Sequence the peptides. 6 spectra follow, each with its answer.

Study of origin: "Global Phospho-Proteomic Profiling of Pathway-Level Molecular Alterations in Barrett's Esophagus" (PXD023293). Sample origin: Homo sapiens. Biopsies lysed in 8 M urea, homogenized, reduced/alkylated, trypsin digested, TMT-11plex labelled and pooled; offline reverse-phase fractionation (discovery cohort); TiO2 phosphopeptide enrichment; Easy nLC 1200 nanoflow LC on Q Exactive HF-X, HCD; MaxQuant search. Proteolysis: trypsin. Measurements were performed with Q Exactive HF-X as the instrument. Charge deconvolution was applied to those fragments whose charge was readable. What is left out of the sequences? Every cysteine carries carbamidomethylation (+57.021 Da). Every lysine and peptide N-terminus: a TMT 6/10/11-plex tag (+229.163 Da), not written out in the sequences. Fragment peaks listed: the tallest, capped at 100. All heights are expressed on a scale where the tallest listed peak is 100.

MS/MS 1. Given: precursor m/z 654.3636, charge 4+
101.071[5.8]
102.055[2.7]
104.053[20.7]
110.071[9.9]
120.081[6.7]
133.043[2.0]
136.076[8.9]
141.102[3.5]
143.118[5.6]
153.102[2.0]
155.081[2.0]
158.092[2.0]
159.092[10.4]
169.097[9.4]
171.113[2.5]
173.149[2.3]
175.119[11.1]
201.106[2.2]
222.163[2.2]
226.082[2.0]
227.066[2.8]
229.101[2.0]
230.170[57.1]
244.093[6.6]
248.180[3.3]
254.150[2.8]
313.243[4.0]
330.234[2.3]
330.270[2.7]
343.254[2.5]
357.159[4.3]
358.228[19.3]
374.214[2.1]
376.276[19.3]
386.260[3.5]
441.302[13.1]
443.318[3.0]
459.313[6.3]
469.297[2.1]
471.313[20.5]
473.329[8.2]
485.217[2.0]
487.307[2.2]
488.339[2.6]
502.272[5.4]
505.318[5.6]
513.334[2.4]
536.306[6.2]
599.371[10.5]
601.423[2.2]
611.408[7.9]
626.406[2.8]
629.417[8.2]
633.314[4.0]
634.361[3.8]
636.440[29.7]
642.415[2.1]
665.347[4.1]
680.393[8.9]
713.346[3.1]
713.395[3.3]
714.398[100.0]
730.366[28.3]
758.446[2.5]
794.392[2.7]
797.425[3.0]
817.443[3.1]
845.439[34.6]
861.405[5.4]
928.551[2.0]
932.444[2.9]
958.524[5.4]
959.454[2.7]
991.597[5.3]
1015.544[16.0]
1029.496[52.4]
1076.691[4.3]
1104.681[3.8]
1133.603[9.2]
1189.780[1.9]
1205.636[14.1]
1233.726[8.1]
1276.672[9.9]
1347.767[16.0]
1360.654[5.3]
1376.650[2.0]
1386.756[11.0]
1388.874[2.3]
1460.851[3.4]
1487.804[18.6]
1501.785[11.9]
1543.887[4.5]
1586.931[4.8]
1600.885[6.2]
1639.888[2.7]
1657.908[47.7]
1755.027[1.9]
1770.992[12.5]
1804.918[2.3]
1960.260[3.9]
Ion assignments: 376.276 [y1]; 505.318 [y2]; 634.361 [y3]; 797.425 [y4]; 991.597 [b4]; 1104.681 [b5]; 1233.726 [b6]; 1347.767 [b7]; 1460.851 [b8]; 487.307 [y2-H2O]; 1543.887 [b9-H2O]; 1076.691 [a5]; 101.071 [imm Q]; 102.055 [imm E]; 120.081 [imm F]; 136.076 [imm Y]; 230.170 [whole tag]
Proposed sequence: FQKEIENLTQQYEEK
How sure: strong, 85%

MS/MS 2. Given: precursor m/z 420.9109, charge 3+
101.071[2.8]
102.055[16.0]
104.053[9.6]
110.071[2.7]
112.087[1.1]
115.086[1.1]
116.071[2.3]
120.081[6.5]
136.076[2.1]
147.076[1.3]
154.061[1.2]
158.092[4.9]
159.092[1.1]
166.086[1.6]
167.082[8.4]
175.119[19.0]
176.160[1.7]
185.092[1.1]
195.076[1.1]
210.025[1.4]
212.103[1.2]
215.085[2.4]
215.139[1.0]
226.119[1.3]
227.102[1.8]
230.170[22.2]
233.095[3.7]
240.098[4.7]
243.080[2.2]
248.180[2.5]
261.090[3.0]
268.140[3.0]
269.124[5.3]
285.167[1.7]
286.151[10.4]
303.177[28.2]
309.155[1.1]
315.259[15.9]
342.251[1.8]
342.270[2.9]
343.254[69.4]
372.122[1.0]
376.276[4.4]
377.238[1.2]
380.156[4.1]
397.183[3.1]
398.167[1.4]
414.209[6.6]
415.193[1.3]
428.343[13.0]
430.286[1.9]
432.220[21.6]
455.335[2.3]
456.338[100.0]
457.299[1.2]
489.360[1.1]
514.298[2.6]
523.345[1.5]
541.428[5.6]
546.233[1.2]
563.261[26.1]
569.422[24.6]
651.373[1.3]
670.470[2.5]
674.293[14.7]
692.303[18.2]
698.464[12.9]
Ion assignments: 175.119 [y1]; 303.177 [y2]; 432.220 [y3]; 563.261 [y4]; 692.303 [y5]; 343.254 [b1]; 456.338 [b2]; 569.422 [b3]; 698.464 [b4]; 158.092 [y1-NH3]; 285.167 [y2-H2O]; 286.151 [y2-NH3]; 414.209 [y3-H2O]; 415.193 [y3-NH3]; 546.233 [y4-NH3]; 674.293 [y5-H2O]; 315.259 [a1]; 428.343 [a2]; 541.428 [a3]; 670.470 [a4]; 233.095 [int(EM-CO)]; 243.080 [int(EM-H2O)]; 261.090 [int(EM)]; 101.071 [imm Q]; 102.055 [imm E]; 104.053 [imm M]; 112.087 [imm R-NH3]; 230.170 [whole tag]
Proposed sequence: LLIEMEQR
How sure: very strong, 99%

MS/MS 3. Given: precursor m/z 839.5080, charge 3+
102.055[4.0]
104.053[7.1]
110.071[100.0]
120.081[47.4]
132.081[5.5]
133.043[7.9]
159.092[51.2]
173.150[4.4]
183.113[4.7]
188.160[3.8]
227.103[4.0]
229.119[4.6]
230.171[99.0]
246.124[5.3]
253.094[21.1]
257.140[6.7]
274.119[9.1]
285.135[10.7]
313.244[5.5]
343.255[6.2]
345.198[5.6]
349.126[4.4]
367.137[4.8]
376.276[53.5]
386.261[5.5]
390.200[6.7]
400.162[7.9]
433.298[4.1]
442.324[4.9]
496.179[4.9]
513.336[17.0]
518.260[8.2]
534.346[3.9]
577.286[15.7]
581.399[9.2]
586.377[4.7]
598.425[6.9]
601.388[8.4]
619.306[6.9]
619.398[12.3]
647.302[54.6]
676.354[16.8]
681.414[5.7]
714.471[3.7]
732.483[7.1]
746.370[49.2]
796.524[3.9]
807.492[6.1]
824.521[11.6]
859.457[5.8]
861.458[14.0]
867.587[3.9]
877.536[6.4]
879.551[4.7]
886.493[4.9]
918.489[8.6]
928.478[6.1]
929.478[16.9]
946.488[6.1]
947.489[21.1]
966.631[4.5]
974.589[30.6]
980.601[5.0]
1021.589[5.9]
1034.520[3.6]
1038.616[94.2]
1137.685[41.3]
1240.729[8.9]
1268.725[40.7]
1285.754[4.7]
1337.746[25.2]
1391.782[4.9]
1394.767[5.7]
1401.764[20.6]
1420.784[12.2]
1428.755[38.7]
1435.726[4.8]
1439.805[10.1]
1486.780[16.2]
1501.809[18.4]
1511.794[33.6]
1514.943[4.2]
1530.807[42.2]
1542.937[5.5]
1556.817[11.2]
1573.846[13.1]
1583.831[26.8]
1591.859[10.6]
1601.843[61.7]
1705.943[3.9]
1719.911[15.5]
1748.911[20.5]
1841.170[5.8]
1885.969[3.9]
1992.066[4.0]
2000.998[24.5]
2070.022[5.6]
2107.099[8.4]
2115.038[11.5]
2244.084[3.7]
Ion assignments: 376.276 [y1]; 433.298 [y2]; 534.346 [y3]; 681.414 [y4]; 877.536 [y6]; 974.589 [y7]; 1841.170 [y13]; 345.198 [b1]; 577.286 [b3]; 676.354 [b4]; 886.493 [b6]; 1542.937 [b10]; 1514.943 [a10]; 104.053 [imm M]; 120.081 [imm F]; 230.171 [whole tag]
Proposed sequence: DMTVPILVSKPPVFTGK
How sure: strong, 90%

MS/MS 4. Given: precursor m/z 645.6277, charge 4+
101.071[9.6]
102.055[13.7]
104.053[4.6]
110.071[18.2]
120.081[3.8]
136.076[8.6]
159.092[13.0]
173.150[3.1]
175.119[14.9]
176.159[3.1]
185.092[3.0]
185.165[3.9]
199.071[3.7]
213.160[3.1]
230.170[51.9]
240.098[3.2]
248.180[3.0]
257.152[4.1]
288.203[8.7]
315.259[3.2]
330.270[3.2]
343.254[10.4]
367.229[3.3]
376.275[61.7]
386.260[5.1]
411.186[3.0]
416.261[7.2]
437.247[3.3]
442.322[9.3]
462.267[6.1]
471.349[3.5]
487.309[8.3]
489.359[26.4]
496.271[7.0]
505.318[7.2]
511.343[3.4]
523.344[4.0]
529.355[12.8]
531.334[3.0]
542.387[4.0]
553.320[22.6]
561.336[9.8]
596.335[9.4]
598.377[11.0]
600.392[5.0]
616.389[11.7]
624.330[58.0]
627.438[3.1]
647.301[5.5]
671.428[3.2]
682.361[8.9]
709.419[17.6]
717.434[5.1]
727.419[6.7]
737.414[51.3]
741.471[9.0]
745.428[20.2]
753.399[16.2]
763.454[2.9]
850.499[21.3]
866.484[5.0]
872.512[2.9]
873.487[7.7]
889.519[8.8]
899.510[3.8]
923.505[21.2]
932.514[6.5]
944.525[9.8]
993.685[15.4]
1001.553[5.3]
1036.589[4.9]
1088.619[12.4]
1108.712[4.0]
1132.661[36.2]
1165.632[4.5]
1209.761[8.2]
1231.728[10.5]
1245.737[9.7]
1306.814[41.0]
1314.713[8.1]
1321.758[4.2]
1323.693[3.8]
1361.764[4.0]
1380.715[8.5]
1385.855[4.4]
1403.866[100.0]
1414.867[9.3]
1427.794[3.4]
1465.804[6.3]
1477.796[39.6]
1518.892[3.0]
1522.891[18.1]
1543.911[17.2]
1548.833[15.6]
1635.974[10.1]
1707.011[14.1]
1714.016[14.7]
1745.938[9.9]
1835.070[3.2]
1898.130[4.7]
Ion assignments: 175.119 [y1]; 288.203 [y2]; 416.261 [y3]; 553.320 [y4]; 682.361 [y5]; 753.399 [y6]; 866.484 [y7]; 923.505 [y8]; 1036.589 [y9]; 1165.632 [y10]; 1522.891 [y11]; 1635.974 [y12]; 1707.011 [y13]; 1835.070 [y14]; 343.254 [b1]; 442.322 [b2]; 529.355 [b3]; 616.389 [b4]; 745.428 [b5]; 873.487 [b6]; 944.525 [b7]; 1414.867 [b9]; 1543.911 [b10]; 1714.016 [b12]; 1898.130 [b14]; 511.343 [b3-H2O]; 598.377 [b4-H2O]; 727.419 [b5-H2O]; 763.454 [b10-H2O^2+]; 315.259 [a1]; 717.434 [a5]; 542.387 [int(ALK)]; 600.392 [int(LKE)]; 671.428 [int(ALKE)]; 101.071 [imm Q]; 102.055 [imm E]; 110.071 [imm H]; 230.170 [whole tag]
Proposed sequence: LVSSEQALKELGLAEHQLR
How sure: very strong, 99%

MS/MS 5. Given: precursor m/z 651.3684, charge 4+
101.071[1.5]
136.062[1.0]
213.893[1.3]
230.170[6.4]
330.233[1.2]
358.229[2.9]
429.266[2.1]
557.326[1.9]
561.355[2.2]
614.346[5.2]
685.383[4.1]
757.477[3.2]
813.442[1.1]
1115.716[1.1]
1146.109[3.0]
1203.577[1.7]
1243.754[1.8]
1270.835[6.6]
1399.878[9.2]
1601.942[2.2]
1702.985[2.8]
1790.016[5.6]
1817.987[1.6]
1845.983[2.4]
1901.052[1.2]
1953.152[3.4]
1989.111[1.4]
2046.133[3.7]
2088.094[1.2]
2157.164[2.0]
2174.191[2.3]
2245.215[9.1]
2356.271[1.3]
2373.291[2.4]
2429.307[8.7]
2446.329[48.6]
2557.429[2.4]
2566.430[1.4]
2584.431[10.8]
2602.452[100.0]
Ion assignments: 561.355 [y3]; 757.477 [y5]; 1270.835 [y7]; 1399.878 [y8]; 1601.942 [y10]; 1702.985 [y11]; 1790.016 [y12]; 1989.111 [y14]; 2046.133 [y15]; 2174.191 [y16]; 2245.215 [y17]; 358.229 [b1]; 429.266 [b2]; 557.326 [b3]; 614.346 [b4]; 685.383 [b5]; 813.442 [b6]; 1203.577 [b10]; 1845.983 [b13]; 1901.052 [y13-NH3]; 2157.164 [y16-NH3]; 330.233 [a1]; 1817.987 [a13]; 2602.452 [prec]; 101.071 [imm Q]; 230.170 [whole tag]
Proposed sequence: QAQGAQSTSDEKRPVGQK
How sure: very strong, 99%

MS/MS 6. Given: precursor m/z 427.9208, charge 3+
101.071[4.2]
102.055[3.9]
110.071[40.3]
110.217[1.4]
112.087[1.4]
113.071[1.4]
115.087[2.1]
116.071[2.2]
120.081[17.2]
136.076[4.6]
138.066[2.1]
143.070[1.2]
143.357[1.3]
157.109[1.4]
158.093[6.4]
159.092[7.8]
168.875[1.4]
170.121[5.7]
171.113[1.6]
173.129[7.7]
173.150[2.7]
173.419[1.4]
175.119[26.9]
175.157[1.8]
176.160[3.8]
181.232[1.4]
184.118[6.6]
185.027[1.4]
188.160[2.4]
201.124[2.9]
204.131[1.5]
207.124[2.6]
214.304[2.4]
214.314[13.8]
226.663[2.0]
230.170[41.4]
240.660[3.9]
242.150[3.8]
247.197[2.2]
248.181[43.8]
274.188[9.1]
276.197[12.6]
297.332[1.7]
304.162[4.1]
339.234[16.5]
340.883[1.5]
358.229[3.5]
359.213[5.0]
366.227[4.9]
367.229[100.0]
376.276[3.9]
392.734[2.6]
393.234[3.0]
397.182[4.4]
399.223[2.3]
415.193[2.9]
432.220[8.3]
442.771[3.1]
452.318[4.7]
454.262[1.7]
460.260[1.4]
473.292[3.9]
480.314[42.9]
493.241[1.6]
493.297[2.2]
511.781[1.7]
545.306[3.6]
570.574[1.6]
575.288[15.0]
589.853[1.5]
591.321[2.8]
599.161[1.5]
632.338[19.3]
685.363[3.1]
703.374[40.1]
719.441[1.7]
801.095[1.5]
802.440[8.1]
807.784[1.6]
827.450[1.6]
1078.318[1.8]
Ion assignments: 175.119 [y1]; 304.162 [y2]; 432.220 [y3]; 545.306 [y4]; 632.338 [y5]; 703.374 [y6]; 802.440 [y7]; 367.229 [b1]; 184.118 [b1^2+]; 480.314 [b2]; 240.660 [b2^2+]; 157.109 [y1-H2O]; 158.093 [y1-NH3]; 415.193 [y3-NH3]; 685.363 [y6-H2O]; 719.441 [b5-H2O]; 339.234 [a1]; 452.318 [a2]; 171.113 [int(VA)]; 173.129 [int(SL-CO)]; 201.124 [int(SL)]; 242.150 [int(LQ)]; 101.071 [imm Q]; 102.055 [imm E]; 110.071 [imm H]; 112.087 [imm R-NH3]; 230.170 [whole tag]
Proposed sequence: HIVASLQER
How sure: very strong, 99%